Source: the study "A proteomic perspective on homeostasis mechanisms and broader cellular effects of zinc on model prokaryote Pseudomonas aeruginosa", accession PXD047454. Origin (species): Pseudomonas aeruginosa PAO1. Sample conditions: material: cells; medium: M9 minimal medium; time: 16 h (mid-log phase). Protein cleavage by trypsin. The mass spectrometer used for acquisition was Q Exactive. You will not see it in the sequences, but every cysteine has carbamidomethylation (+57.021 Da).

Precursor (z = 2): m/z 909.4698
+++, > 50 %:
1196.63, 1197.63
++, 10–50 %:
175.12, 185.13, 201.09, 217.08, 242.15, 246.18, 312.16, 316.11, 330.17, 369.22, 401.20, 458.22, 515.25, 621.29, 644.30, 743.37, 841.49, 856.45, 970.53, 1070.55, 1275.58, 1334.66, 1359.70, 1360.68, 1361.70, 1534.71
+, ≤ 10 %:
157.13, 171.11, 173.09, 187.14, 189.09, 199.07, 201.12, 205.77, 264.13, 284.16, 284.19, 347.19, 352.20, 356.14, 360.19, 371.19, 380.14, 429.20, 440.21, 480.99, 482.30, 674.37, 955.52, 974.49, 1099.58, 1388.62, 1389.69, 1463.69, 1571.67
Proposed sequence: IAVAETYDVIVEPGGER (confident)
Formula: C80H128N20O28 | Calculated mass: 1816.9207 Da | Intensity explained: 18% | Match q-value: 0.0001 | From protein: Copper resistance protein A (pcoA, Q9I250) | Location: 310-326 | Neutral mass: 1816.925 Da
Peak annotations:
  175.12 y1
  515.25 y5
  644.30 y6
  743.37 y7
  856.45 y8
  955.52 y9
  1070.55 y10
  1334.66 y12
  1463.69 y13
  185.13 b2
  284.19 b3
  157.13 a2
Likely interfering peptide: DTLQYPEEPVYLPPR/2 at m/z 908.96, with b2 217.08, b3 330.17, y3 369.22, b4 458.22, y4 482.30, b5 621.29, y7 841.49, y8 970.53, y9 1099.58, y10 1196.63, y11 1359.70